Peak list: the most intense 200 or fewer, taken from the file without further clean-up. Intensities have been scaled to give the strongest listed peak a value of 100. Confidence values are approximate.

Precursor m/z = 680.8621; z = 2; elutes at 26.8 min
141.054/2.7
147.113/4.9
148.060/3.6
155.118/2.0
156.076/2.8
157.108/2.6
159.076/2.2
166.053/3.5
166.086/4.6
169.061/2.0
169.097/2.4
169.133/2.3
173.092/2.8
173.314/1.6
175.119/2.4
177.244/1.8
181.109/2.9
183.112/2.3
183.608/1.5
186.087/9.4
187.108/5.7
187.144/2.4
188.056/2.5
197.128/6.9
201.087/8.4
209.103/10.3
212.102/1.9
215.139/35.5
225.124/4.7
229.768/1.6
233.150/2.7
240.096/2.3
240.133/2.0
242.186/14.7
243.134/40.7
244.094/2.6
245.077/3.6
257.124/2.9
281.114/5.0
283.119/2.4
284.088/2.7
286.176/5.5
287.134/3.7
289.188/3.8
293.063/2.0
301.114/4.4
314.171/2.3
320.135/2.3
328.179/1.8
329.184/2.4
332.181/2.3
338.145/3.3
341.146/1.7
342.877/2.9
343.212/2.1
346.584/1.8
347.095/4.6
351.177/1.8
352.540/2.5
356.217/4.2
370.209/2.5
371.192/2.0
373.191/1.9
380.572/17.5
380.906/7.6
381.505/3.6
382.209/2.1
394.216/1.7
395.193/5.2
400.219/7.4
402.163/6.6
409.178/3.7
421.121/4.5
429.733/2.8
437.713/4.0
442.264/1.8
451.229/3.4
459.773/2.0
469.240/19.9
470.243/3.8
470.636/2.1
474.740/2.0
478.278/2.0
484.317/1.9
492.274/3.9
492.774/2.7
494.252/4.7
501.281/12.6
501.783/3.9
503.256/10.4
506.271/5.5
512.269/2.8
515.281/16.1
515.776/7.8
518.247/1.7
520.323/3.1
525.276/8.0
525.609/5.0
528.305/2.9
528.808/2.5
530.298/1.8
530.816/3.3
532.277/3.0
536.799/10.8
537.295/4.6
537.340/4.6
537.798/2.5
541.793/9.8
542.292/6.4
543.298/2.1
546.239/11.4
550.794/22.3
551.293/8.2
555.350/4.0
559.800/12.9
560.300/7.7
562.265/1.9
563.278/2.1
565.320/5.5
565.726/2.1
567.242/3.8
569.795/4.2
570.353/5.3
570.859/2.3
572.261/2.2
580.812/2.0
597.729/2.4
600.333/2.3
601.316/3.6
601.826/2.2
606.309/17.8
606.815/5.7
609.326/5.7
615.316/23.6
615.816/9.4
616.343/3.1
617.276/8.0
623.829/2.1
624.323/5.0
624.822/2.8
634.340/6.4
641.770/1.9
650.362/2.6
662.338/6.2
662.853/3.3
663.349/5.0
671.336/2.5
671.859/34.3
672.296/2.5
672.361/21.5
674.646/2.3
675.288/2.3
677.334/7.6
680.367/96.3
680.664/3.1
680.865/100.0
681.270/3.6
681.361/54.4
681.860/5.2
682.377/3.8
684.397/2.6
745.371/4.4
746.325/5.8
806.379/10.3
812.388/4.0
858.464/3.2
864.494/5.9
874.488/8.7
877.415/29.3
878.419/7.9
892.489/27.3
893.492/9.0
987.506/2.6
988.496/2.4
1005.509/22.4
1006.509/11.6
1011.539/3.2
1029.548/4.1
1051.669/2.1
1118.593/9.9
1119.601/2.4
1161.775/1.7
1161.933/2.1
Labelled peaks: 173.092 (internal AE-CO), 181.109 (internal AH-CO), 201.087 (internal AE), 209.103 (internal AH), 215.139 (a(2)+), 225.124 (b(2)-H2O+), 242.186 (internal LK), 243.134 (b(2)+), 314.171 (y(3)-H2O+), 320.135 (internal EAH-H2O), 329.184 (internal KAE), 332.181 (y(3)+), 338.145 (internal EAH), 356.217 (b(3)+), 400.219 (internal KAEA), 442.264 (internal LKAE), 451.229 (y(4)-H2O+), 469.240 (y(4)+), 470.243 (y(4)+ M+1), 484.317 (b(4)+), 494.252 (y(9)-H2O++), 503.256 (y(9)++), 506.271 (b(9)-H2O++), 515.281 (b(9)++), 537.340 (b(5)-H2O+), 541.793 (b(10)-H2O++), 542.292 (b(10)-H2O++ M+1), 550.794 (b(10)++), 551.293 (b(10)++ M+1), 555.350 (b(5)+), 559.800 (y(10)++), 560.300 (y(10)++ M+1), 615.316 (b(11)++), 615.816 (b(11)++ M+1), 616.343 (y(11)++), 671.859 (p-H2O++), 672.361 (p-H2O++ M+1), 677.334 (y(6)+), 680.865 (p++), 681.361 (p++ M+1), 681.860 (p++ M+2), 684.397 (b(6)+), 806.379 (y(7)+), 864.494 (a(8)+), 877.415 (y(8)+), 878.419 (y(8)+ M+1), 892.489 (b(8)+), 893.492 (b(8)+ M+1), 987.506 (y(9)-H2O+), 1005.509 (y(9)+), 1006.509 (y(9)+ M+1), 1011.539 (b(9)-H2O+), 1029.548 (b(9)+), 1118.593 (y(10)+), 1119.601 (y(10)+ M+1)
Best hit: ELLKAEAHHAEL (very strong)
PTMs: none
Theoretical neutral mass: 1359.7147 Da
Bonds covered: 10 of 11
Protein match: Stromal cell-derived factor 2 (SDF2, Q99470)

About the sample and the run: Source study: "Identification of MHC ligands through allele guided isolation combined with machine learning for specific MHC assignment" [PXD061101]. Taxonomy: Homo sapiens. The study tests how the acetonitrile concentration used to elute MHC class I ligands from C18 cartridges changes which ligands are recovered, including modified peptides and allele-specific ligands. Immunoprecipitated MHC eluates from one cell line lysate were split and eluted with 5%, 20%, 35%, 50% acetonitrile or a sequential mix. The data also support a new MHC class I ligand prediction algorithm. Sample conditions: strain: LP-1; material: cell line MHC class I immunopeptides; extract: 20% acetonitrile C18 elution. No protease was used to prepare these peptides. The peptide ions were fragmented by HCD; the mass spectrometer was Q Exactive.